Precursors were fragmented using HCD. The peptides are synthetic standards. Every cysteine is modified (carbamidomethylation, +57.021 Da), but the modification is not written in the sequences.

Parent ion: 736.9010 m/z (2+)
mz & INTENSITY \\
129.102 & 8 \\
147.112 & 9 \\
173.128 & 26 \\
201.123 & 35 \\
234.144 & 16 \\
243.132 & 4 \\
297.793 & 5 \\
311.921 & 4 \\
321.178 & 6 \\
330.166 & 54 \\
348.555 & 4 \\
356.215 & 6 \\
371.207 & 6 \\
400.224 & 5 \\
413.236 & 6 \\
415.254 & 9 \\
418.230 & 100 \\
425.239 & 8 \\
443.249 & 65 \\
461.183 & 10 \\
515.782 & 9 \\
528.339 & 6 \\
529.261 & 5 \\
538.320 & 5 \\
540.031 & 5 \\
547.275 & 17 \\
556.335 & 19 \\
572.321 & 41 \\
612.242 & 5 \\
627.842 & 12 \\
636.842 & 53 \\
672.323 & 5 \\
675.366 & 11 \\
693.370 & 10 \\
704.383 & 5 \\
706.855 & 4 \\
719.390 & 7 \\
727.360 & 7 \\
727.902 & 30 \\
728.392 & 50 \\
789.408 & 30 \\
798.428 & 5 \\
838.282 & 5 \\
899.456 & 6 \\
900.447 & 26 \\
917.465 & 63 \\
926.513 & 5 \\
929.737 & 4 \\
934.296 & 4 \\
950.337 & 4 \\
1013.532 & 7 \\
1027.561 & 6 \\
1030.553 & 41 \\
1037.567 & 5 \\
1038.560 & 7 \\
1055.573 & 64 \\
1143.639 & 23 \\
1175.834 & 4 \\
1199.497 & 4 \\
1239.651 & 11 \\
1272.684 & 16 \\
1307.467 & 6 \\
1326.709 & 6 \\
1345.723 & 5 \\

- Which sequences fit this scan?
  SLELIQNKEPSSK
Conf.: 99%

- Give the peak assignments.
  - y1-H2O, 129.102
- y1, 147.112
- a2, 173.128
- b2, 201.123
- y2, 234.144
- int LE, 243.132
- y3, 321.178
- b3, 330.166
- int LEL, 356.215
- y4-H2O, 400.224
- a4, 415.254
- y4, 418.230
- b4-H2O, 425.239
- b4, 443.249
- y9 2+, 515.782
- a5, 528.339
- y5-H2O, 529.261
- b5-H2O, 538.320
- y5, 547.275
- b5, 556.335
- y10 2+, 572.321
- y11-H2O 2+, 627.842
- y11 2+, 636.842
- y6, 675.366
- p-H2O 2+, 727.902
- p-NH3 2+, 728.392
- y7, 789.408
- b7, 798.428
- y8-H2O, 899.456
- y8-NH3, 900.447
- y8, 917.465
- y9-NH3, 1013.532
- y9, 1030.553
- b9-H2O, 1037.567
- b9-NH3, 1038.560
- b9, 1055.573
- y10, 1143.639
- b11, 1239.651
- y11, 1272.684

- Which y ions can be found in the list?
  y1, y2, y3, y4, y5, y6, y7, y8, y9, y10 and y11.

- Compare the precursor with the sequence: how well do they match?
  Since the calculated m/z is 736.9014, the error works out to -0.5 ppm.